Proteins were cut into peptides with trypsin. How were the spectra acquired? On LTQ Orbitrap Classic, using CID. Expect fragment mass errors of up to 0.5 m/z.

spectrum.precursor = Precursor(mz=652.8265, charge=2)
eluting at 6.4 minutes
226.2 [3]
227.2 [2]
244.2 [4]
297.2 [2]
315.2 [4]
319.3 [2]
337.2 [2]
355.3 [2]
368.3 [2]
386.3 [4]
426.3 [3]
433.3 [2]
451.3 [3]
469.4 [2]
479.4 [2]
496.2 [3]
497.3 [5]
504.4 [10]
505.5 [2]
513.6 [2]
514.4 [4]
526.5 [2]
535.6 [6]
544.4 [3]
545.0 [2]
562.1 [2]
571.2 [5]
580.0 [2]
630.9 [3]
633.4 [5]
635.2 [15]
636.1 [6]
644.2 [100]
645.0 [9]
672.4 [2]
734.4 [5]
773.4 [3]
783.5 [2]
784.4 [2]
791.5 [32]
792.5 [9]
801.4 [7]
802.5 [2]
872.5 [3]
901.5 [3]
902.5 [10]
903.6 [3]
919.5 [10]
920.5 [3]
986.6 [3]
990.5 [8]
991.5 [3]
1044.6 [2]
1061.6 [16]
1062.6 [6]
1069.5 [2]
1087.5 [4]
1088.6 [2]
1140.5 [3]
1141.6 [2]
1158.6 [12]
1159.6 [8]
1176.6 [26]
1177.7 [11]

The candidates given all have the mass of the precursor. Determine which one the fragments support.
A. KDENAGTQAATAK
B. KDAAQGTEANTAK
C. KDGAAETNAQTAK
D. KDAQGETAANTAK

Candidate B: KDAAQGTEANTAK.

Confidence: confident, 99%
Interpreted peaks:
226.2 b2-H2O
244.2 b2
297.2 b3-H2O
315.2 b3
319.3 y3
368.3 b4-H2O
386.3 b4
433.3 y4
497.3 b5-NH3
504.4 y5
505.5 y5 isotope
514.4 b5
633.4 y6
644.2 p-H2O++
672.4 b7
734.4 y7
783.5 b8-H2O
791.5 y8
792.5 y8 isotope
801.4 b8
802.5 b8 isotope
872.5 b9
901.5 y9-H2O
902.5 y9-NH3
903.6 y9-NH3 isotope
919.5 y9
920.5 y9 isotope
986.6 b10
990.5 y10
991.5 y10 isotope
1061.6 y11
1062.6 y11 isotope
1087.5 b11
1088.6 b11 isotope
1140.5 b12-H2O
1158.6 b12
1176.6 y12
1177.7 y12 isotope